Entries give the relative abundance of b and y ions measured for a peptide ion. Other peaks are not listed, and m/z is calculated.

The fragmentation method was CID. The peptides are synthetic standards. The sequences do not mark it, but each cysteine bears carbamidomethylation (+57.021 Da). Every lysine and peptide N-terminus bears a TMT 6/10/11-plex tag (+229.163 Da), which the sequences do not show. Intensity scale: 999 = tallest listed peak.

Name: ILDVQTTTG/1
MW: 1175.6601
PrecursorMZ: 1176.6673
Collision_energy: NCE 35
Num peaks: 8
343.2543 80 b_1
456.3383 130 b_2
571.3653 999 b_3
670.4337 360 b_4
798.4922 370 b_5
899.5400 160 b_6
1000.5876 90 b_7
1101.6353 20 b_8

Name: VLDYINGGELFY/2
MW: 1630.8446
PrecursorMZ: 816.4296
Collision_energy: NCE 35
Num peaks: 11
329.2386 428 b_1
442.3227 214 b_2
685.3192 143 y_6
720.4130 143 b_4
799.3621 285 y_7
833.4970 642 b_5
947.5400 285 b_6
1004.5614 71 b_7
1061.5829 71 b_8
1190.6255 856 b_9
1303.7096 999 b_10

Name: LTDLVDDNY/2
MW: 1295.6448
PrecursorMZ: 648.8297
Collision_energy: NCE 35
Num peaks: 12
296.1241 92 y_2
343.2543 19 b_1
411.1510 55 y_3
444.3019 111 b_2
526.1780 240 y_4
559.3289 481 b_3
625.2464 92 y_5
672.4130 278 b_4
771.4814 999 b_5
886.5083 240 b_6
1001.5353 203 b_7
1115.5781 111 b_8

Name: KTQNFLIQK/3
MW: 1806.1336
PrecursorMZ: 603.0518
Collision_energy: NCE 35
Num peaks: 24
294.2177 22 b_1++
309.2128 22 y_3++
344.7415 34 b_2++
376.2757 348 y_1
408.7708 157 b_3++
465.7923 438 b_4++
504.3343 662 y_2
539.3265 999 b_5++
560.3398 22 y_7++
587.4281 180 b_1
595.8685 876 b_6++
617.4184 618 y_3
652.4105 741 b_7++
688.4758 22 b_2
716.4398 314 b_8++
730.5024 337 y_4
816.5344 146 b_3
877.5709 101 y_5
930.5773 34 b_4
991.6138 67 y_6
1077.6458 34 b_5
1190.7297 45 b_6
1220.7201 22 y_8
1303.8138 45 b_7

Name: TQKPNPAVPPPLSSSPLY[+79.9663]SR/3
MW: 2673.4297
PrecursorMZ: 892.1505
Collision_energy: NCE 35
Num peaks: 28
408.7708 20 b_3++
505.1806 10 y_3
514.3187 90 b_5++
562.8450 30 b_6++
593.7788 30 y_10++
598.3636 290 b_7++
642.3052 90 y_11++
647.8978 999 b_8++
690.8316 629 y_12++
696.4242 50 b_9++
715.3174 40 y_5
740.3658 20 y_13++
744.9506 10 b_10++
802.3495 30 y_6
816.5344 30 b_3
824.4108 10 y_15++
850.0190 30 b_12++
881.4322 20 y_16++
976.4136 40 y_8
1027.6300 20 b_5
1029.0934 10 b_16++
1089.4976 10 y_9
1186.5504 70 y_10
1195.7200 20 b_7
1283.6031 60 y_11
1294.7883 370 b_8
1380.6559 300 y_12
1479.7244 10 y_13

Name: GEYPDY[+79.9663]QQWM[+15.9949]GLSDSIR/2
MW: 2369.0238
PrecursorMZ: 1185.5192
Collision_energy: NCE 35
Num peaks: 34
375.2350 310 y_3
416.2343 430 b_2
490.2620 70 y_4
540.7607 150 y_9++
577.2940 120 y_5
579.2976 629 b_3
604.7900 70 y_10++
668.8193 30 y_11++
676.3503 70 b_4
690.3781 60 y_6
747.3995 330 y_7
790.3342 100 y_12++
791.3773 999 b_5
847.8477 50 y_13++
894.4349 110 y_8
896.3740 70 y_14++
977.9057 100 y_15++
1034.4070 170 b_6
1042.4270 80 y_16++
1080.5143 170 y_9
1162.4656 450 b_7
1208.5729 120 y_10
1290.5242 210 b_8
1336.6315 70 y_11
1476.6034 240 b_9
1579.6610 470 y_12
1623.6388 130 b_10
1680.6603 50 b_11
1694.6880 90 y_13
1791.7407 380 y_14
1793.7444 160 b_12
1880.7764 20 b_13
1954.8041 190 y_15
1995.8033 400 b_14

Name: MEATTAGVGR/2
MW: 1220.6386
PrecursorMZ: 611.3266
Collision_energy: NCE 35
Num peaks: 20
175.1190 60 y_1
230.1373 509 y_5++
232.1404 50 y_2
331.2088 40 y_3
361.2107 380 b_1
388.2303 140 y_4
431.2249 20 y_9++
459.2674 140 y_5
490.2533 889 b_2
560.3151 200 y_6
561.2904 340 b_3
661.3628 310 y_7
662.3381 310 b_4
732.3999 999 y_8
763.3857 290 b_5
834.4229 330 b_6
861.4424 829 y_9
891.4443 879 b_7
990.5128 509 b_8
1047.5342 430 b_9

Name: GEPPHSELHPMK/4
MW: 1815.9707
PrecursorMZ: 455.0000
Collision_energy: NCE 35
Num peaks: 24
302.6881 999 y_3++
371.2176 20 y_4++
374.2030 70 b_5++
376.2757 280 y_1
403.2200 40 y_8+++
405.2103 60 b_9+++
416.2343 210 b_2
417.7190 70 b_6++
427.7596 100 y_5++
435.5709 30 y_9+++
437.5612 30 b_10+++
467.9218 140 y_10+++
481.2414 20 b_11+++
482.2403 220 b_7++
492.2809 20 y_6++
507.3162 210 y_2
513.2870 70 b_3
535.7969 180 y_7++
538.7823 370 b_8++
604.3690 270 y_3
607.3118 609 b_9++
610.3398 10 b_4
652.8528 30 y_9++
1076.5574 40 b_8

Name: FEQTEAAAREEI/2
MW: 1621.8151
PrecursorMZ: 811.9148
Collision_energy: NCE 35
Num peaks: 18
377.2386 110 b_1
506.2812 250 b_2
546.2882 40 y_4
617.3253 350 y_5
634.3398 140 b_3
681.8462 340 b_10++
688.3624 80 y_6
735.3875 90 b_4
746.3675 999 b_11++
759.3995 360 y_7
864.4301 360 b_5
888.4421 80 y_8
935.4672 200 b_6
989.4898 150 y_9
1006.5043 230 b_7
1077.5414 150 b_8
1117.5483 210 y_10
1246.5909 180 y_11